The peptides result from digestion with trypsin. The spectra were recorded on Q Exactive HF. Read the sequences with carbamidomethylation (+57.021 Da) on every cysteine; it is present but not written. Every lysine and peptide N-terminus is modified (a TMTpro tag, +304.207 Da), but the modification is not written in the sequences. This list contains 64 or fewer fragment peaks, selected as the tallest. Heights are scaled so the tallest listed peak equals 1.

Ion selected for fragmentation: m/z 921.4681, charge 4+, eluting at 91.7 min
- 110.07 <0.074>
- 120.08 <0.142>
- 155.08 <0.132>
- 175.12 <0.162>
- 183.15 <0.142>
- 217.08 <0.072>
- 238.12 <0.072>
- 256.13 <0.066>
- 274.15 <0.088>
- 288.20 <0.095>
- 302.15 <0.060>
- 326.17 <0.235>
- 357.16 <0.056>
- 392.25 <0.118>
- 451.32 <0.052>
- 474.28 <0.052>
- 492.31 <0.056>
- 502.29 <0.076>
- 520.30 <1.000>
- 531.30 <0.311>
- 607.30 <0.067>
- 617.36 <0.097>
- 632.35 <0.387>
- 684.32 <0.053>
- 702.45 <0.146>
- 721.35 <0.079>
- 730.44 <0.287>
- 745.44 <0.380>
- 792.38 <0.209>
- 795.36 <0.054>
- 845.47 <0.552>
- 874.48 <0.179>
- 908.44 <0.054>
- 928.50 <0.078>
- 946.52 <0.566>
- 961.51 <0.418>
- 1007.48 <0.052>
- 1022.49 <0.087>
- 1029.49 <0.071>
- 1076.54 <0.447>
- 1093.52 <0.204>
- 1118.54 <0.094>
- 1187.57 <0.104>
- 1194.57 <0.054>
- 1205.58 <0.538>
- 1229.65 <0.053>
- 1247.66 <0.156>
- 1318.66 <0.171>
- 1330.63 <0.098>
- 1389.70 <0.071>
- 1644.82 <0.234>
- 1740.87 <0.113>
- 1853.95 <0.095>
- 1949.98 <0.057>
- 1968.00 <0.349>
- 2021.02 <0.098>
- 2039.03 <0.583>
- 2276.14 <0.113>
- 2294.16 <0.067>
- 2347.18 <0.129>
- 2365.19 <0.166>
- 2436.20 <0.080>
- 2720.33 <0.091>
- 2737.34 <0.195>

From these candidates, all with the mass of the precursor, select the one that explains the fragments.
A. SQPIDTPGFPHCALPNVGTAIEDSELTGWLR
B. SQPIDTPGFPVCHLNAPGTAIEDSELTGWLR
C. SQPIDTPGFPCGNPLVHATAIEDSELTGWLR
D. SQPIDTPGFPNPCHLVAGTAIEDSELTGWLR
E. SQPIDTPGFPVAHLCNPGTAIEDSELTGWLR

Candidate B. b and y ions matched in the spectrum: 23 for A, 28 for B, 23 for C, 24 for D and 25 for E.

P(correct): 0.99
Annotated peaks:
y1 +R 175.12
y2 +L 288.20
y3 +W 474.28
y4 +G 531.30
y5 +T 632.35
y6 +L 745.44
y7 +E 874.48
y8 +S 961.51
y9 +D 1076.54
y10 +E 1205.58
y11 +I 1318.66
y12 +A 1389.70
y15 +PGT 1644.82
y22 2436.20
y25 +PGF 2737.34
b1 +S 392.25
b2 +Q 520.30
b3 +P 617.36
b4 +I 730.44
b5 +D 845.47
b6 +T 946.52
b9 +PGF 1247.66
b13 1740.87
b14 +L 1853.95
b15 +N 1968.00
b16 +A 2039.03
b19 +PGT 2294.16
b20 +A 2365.19
y10-H2O 1187.57
y25-NH3 2720.33
b2-H2O 502.29
b6-H2O 928.50
b9-H2O 1229.65
b15-H2O 1949.98
b16-H2O 2021.02
b19-H2O 2276.14
b20-H2O 2347.18
a2 492.31
a4 702.45
internal-PG 155.08
internal-DT 217.08
internal-TPG-H2O 238.12
internal-TPG 256.13
internal-PGF 302.15
internal-PID 326.17
internal-PVC 357.16
internal-PVCHL 607.30
internal-PVCHLN 721.35
imm H 110.07
imm F 120.08